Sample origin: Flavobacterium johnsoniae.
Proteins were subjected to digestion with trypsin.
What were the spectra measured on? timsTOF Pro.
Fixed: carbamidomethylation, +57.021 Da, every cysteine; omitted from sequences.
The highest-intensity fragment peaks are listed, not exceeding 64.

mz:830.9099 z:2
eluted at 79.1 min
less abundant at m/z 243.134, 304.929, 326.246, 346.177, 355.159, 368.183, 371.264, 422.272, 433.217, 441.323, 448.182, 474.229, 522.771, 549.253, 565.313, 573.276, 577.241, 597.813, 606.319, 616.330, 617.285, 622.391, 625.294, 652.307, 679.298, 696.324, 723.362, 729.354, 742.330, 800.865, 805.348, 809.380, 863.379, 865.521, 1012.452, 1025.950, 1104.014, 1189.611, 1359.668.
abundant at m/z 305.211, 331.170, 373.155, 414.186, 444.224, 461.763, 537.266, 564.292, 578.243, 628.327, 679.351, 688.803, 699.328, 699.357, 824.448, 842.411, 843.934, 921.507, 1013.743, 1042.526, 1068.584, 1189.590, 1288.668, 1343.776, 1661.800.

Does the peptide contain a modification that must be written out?
None.

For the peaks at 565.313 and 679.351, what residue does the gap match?
They sit 114.038 apart, and that matches asparagine (N) (residue mass 114.043).

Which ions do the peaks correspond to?
565.31 is y4, 679.35 is y5, 842.41 is y6, 1042.53 is y8, 1189.59 is y9, 1288.67 is y10, 373.16 is b3, 729.35 is y11-17^2+

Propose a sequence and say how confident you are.
* GEWVFSIYNLYNR | firm

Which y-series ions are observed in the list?
y4, y5, y6, y8, y9 and y10.

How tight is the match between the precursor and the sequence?
A theoretical m/z of 830.9095 puts the error at +0.4 ppm.

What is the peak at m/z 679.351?
For m/z 679.351, the assignment is y5: the last 5 residues (NLYNR), charge 1+.

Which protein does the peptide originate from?
isocitrate dehydrogenase (NADP(+)) (BKM63_11975, A0A1J7CJQ6), residues 744 to 756; it is shared, with other genes numbering 1.